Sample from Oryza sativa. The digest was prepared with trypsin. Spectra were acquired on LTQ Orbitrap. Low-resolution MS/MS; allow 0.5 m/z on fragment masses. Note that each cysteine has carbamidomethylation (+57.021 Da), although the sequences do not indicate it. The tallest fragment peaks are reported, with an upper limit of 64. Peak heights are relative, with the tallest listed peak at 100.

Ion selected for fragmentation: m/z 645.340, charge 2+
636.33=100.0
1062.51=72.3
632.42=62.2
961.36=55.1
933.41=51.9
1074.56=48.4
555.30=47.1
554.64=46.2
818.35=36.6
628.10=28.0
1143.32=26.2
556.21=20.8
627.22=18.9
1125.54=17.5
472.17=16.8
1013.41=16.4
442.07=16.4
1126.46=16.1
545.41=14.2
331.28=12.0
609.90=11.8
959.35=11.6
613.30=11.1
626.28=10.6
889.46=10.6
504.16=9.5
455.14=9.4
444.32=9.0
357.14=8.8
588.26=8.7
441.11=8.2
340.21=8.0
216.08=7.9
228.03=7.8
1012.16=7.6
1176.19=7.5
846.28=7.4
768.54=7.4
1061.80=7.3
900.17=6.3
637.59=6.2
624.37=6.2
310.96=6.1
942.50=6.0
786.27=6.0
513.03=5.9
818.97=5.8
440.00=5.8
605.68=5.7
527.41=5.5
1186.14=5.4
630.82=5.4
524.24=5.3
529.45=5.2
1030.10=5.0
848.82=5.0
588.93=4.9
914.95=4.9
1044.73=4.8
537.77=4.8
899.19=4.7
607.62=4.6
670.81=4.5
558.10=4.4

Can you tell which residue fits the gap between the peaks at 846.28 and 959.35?
The distance between the peaks is 113.07, which fits the residue mass of leucine or isoleucine (L/I), 113.08.

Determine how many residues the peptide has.
11 residues long.

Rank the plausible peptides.
#1 LNEDWSTLALK (99%)

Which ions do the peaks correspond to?
  636.33 precursor-H2O++
  1062.51 y_9
  632.42 y_6
  933.41 y_8
  818.35 y_7
  1143.32 b_10
  1125.54 b_10-H2O
  472.17 b_4
  1013.41 b_9-NH3
  545.41 y_5
  331.28 y_3
  959.35 b_8
  455.14 b_4-NH3
  444.32 y_4
  357.14 b_3
  340.21 b_3-NH3
  228.03 b_2
  846.28 b_7
  942.50 b_8-NH3
  527.41 y_5-H2O
  588.93 y_10++

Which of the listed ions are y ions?
y3, y4, y5, y6, y7, y8, y9 and y10.

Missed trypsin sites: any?
Missed sites: 0.